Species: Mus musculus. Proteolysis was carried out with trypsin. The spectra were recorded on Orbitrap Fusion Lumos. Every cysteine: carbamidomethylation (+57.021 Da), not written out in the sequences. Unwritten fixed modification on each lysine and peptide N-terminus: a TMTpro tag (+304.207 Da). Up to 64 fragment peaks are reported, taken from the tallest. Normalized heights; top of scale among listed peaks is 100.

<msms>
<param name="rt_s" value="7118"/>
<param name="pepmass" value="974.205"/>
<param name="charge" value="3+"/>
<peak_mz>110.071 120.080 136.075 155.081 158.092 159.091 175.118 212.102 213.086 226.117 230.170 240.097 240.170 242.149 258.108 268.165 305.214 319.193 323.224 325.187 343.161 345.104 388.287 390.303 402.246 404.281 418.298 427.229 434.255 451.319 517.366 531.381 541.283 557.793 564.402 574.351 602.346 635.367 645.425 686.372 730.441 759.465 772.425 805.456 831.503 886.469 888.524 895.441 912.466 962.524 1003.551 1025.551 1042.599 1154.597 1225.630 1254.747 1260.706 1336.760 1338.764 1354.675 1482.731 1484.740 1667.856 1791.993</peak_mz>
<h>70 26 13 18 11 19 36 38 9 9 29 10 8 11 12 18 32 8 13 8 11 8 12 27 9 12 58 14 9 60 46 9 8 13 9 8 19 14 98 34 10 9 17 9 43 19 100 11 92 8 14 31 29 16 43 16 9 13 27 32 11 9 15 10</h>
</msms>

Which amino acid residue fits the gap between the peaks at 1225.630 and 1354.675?
That is a gap of 129.045, so it matches glutamate (E) (residue mass 129.043).

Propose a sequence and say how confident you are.
LVQWGPGLVALQEAEIPEHFGAVR
Estimated probability: 0.99
Runners-up: none

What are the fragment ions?
imm(H): 110.071
imm(F): 120.080
internal GP: 155.081
y1-NH3: 158.092
imm(W): 159.091
y1: 175.118
internal GPG: 212.102
internal QE-H2O: 240.097
internal LQ: 242.149
internal QE: 258.108
internal PGL: 268.165
intact tag: 305.214
internal GPGL: 325.187
a1: 390.303
y4: 402.246
b1: 418.298
b2: 517.366
b3: 645.425
y6: 686.372
b4: 831.503
b5: 888.524
y8-NH3: 895.441
y8: 912.466
y9: 1025.551
b7: 1042.599
y10: 1154.597
y11: 1225.630
b9: 1254.747
y12: 1354.675
y13: 1482.731

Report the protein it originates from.
Echinoderm microtubule-associated protein-like 3 (Eml3, Q8VC03), residues 539 to 562.